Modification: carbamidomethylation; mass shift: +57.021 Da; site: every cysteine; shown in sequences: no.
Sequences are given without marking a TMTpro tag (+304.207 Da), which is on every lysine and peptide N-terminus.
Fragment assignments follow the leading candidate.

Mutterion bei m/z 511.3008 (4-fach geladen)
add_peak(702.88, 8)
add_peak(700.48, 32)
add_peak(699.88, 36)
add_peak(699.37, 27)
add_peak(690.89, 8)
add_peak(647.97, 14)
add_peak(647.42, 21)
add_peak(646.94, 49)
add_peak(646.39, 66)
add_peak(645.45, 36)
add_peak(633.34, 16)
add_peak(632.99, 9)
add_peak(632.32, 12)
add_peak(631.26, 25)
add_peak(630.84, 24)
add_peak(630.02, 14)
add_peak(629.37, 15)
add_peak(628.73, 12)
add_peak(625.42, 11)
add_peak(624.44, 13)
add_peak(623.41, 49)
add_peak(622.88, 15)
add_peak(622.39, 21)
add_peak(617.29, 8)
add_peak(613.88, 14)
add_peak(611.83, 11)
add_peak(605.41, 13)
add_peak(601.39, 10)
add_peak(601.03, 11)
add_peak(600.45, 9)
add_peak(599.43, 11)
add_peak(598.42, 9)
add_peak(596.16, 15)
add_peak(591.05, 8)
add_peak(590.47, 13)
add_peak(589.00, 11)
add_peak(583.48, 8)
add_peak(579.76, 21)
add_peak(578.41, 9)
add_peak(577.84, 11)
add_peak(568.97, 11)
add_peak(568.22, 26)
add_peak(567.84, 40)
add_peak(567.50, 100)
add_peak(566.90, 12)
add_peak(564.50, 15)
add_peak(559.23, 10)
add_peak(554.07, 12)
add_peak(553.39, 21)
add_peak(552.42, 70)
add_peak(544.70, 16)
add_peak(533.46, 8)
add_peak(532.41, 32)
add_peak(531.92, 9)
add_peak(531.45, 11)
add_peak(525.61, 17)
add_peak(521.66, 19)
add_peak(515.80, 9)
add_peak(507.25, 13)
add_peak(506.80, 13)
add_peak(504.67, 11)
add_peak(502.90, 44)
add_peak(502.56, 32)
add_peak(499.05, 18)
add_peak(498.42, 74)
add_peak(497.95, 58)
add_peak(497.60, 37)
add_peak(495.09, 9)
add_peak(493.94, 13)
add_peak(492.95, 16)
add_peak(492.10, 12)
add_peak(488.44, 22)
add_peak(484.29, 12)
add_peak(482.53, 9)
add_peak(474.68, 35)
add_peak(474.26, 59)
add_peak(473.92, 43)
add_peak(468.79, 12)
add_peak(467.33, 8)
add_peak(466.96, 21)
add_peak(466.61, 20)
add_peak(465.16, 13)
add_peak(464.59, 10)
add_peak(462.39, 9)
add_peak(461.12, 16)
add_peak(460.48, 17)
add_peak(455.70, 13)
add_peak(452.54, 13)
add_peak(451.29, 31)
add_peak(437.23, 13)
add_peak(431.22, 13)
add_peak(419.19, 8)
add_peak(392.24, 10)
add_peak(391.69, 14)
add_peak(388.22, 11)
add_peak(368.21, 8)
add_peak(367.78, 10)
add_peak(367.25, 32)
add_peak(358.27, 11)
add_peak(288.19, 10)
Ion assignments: 451.29 -> y1, 552.42 -> y2, 623.41 -> y3, 566.90 -> y7^2+, 630.84 -> y8^2+, 699.88 -> y9^2+, 419.19 -> b1, 532.41 -> b2, 645.45 -> b3, 646.39 -> b8^2+, 533.46 -> b2 iso1, 553.39 -> y2 iso1, 624.44 -> y3 iso1
What it could be:
#1 NLIHQMLHQATK	99%
Mods: only the fixed ones; Elemental formula: C78[13C]14H154N22[15N]4O23S; Intensity explained: 20%; Protein match: Testis-specific serine/threonine-protein kinase 4 (EGK_18056, A0A8J8XDM6); Location: 279-290; Organism: Macaca mulatta

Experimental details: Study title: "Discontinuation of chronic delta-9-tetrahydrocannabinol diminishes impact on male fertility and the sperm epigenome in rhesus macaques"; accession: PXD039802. Organism(s): Macaca mulatta. Sample details: run type: fraction series; material: seminal fluid; mixed conditions: pre-THC, moderate THC, heavy THC and post-discontinuation samples plus pooled reference. The digest was prepared with trypsin. Spectra from Orbitrap Fusion. Fragment m/z values are accurate only to about 0.5.